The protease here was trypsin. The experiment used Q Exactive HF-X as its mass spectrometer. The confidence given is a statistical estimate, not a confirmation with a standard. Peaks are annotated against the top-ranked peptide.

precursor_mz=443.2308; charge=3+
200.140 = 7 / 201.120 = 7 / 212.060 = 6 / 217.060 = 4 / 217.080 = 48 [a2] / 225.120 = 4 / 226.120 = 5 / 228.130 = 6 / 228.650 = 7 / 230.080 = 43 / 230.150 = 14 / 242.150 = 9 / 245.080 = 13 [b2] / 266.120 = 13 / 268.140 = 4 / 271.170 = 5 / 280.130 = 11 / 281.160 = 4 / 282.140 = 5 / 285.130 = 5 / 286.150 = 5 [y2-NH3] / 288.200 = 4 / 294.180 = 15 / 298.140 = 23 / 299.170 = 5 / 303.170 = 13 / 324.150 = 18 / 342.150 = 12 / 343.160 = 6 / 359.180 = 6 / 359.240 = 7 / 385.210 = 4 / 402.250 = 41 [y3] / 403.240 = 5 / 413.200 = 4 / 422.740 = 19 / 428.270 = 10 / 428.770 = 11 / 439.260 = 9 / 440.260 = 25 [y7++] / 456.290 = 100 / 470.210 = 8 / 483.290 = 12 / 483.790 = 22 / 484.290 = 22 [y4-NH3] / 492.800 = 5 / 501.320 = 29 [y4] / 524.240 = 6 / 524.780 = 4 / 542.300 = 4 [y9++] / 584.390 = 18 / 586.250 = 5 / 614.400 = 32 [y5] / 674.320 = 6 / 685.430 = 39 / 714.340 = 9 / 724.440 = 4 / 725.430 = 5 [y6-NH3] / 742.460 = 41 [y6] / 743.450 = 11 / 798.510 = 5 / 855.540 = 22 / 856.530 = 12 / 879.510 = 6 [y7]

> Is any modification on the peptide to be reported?
No, there is none to report.

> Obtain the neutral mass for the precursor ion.
It is 1326.671 Da, since (m/z − 1.00728) × 3 gives that value.

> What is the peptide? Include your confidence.
DEGFHQLVVQR (confidence 99%)

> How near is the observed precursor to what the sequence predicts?
That is an error of +1.9 ppm, since the calculated m/z is 443.2300.

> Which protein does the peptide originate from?
Mannosyl-oligosaccharide glucosidase (Mogs, O88941), residues 448 to 458.

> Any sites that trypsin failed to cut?
It has none.

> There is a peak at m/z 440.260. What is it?
That's y7++ at m/z 440.260, in other words the last 7 residues (HQLVVQR), charge 2+.